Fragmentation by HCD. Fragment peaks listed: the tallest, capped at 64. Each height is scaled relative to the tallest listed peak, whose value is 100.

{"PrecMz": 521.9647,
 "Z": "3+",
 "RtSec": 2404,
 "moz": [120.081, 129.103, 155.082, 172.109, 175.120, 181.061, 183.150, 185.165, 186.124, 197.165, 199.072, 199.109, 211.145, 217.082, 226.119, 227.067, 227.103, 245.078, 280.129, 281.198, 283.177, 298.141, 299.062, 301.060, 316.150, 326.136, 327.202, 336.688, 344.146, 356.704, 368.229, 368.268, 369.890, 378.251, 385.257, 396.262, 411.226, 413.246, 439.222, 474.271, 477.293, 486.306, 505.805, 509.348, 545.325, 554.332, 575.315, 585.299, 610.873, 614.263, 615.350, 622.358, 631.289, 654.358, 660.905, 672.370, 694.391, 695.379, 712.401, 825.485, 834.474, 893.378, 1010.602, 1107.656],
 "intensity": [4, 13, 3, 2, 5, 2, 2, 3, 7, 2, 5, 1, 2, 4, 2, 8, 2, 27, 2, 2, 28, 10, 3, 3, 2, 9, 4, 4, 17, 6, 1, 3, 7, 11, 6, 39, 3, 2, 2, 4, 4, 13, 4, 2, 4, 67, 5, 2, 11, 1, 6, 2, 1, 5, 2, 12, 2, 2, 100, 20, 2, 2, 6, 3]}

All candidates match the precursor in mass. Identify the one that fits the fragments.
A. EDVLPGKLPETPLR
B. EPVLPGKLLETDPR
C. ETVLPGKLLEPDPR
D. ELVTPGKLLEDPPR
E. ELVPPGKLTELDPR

EDVLPGKLPETPLR, labeled A. Totals of matched b and y ions: 16 for A, 3 for B, 2 for C, 2 for D and 2 for E.

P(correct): 99%
Assigned peaks:
ion	m/z
int. PG	155.082
y1	175.120
int. LP-28	183.150
int. GK	186.124
int. TP	199.109
int. LP	211.145
a2	217.082
b2-18	227.067
int. PE	227.103
b2	245.078
int. PGK	283.177
a3	316.150
b3-18	326.136
b3	344.146
y6^2	356.704
y3-17	368.229
y3	385.257
int. LPGK	396.262
y7^2	413.246
b4-18	439.222
y8^2	477.293
y4	486.306
y9^2	505.805
y10-18^2	545.325
y10^2	554.332
y11^2	610.873
y5	615.350
int. PGKLPE	622.358
y6-18	694.391
y6	712.401
y7	825.485
b8-18	834.474
y9	1010.602
y10	1107.656